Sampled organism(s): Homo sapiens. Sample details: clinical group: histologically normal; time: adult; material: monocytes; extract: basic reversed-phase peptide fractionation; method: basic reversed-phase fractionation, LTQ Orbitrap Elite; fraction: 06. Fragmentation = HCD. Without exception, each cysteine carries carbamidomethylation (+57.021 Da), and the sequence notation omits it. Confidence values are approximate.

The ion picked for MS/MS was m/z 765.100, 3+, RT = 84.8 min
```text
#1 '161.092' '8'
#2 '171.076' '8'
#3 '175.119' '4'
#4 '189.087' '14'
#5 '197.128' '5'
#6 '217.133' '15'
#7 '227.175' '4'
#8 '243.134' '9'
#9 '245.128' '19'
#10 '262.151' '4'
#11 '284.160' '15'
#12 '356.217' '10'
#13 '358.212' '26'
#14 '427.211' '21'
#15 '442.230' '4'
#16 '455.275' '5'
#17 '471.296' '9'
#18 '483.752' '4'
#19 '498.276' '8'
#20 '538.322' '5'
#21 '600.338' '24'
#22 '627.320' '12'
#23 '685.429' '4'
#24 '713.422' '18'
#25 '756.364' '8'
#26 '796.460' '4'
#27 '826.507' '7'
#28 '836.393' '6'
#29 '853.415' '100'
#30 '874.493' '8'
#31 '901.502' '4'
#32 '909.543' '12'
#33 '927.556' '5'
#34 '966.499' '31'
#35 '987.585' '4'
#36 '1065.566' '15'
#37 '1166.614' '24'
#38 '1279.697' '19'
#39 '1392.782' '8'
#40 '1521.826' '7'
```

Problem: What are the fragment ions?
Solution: {"y7": 853.415, "y8": 966.499, "int LPF": 358.212, "y10": 1166.614, "int PFLLE": 600.338, "y7++": 427.211, "y11": 1279.697, "int PF": 245.128, "int PFLLEI": 713.422, "y9": 1065.566, "int PF-CO": 217.133, "b3-H2O": 284.160, "b2": 189.087, "y5": 627.320, "int LLE": 356.217, "int LPFL": 471.296, "int LE": 243.134, "y4": 498.276, "a2": 161.092, "b2-H2O": 171.076, "y15++": 874.493, "y12": 1392.782, "y6": 756.364, "y13": 1521.826, "y7-NH3": 836.393, "y1": 175.119, "y2": 262.151, "y8++": 483.752, "b8": 901.502, "int LL": 227.175}

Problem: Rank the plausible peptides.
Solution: TSLPFLLEILTVLPEEVHSR
Confidence: 0.99
Also possible: nothing close